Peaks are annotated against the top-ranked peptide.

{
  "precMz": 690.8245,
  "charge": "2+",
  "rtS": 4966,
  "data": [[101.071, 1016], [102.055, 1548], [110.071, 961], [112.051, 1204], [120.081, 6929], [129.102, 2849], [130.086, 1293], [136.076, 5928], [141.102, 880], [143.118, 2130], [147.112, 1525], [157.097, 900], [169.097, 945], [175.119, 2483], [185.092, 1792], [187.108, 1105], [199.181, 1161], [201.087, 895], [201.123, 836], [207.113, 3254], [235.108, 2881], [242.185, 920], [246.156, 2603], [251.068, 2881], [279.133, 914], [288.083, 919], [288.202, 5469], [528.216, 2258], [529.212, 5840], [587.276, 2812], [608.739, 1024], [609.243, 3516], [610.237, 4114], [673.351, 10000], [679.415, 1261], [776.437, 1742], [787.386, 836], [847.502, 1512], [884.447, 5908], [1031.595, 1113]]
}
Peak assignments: y1 at 175.119 | y2 at 246.156 | y5 at 587.276 | y8 at 884.447 | b2 at 235.108 | a2 at 207.113 | immonium E at 102.055 | immonium F at 120.081 | immonium Y at 136.076
First choice: YAFDPSLPEDAR 99%
PTMs: none
Error: -0.9 ppm
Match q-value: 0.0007
Stretches of unproven order: Y1-A2, F3-D4, P5-L7, P8-D10

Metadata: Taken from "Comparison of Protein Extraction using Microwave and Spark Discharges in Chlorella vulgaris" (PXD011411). Sample species: Chlorella vulgaris. Sample details: material: whole cells; treatment: spark discharge; extract: pellet; time: directly processed. Protease: trypsin. MS instrument: Q Exactive | fragmentation: HCD.